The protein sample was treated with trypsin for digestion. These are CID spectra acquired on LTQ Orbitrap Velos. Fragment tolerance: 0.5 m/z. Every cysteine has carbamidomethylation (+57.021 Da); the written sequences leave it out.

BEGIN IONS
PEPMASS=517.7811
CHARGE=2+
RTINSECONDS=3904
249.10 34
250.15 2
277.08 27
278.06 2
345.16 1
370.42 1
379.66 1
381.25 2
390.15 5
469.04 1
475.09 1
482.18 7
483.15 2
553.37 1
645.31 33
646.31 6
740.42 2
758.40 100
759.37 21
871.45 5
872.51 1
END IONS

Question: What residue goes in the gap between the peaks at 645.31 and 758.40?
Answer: The separation is 113.09, consistent with leucine or isoleucine (L/I) at residue mass 113.08.

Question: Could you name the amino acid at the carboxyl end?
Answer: Lysine [K].

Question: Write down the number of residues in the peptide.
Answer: It has 8 residues.

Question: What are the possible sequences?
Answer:
#1 YLLYTYAK - 99%

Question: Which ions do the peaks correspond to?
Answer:
- a2, 249.10
- b2, 277.08
- b3, 390.15
- y4, 482.18
- y4 isotope, 483.15
- y5, 645.31
- y5 isotope, 646.31
- y6, 758.40
- y6 isotope, 759.37
- y7, 871.45
- y7 isotope, 872.51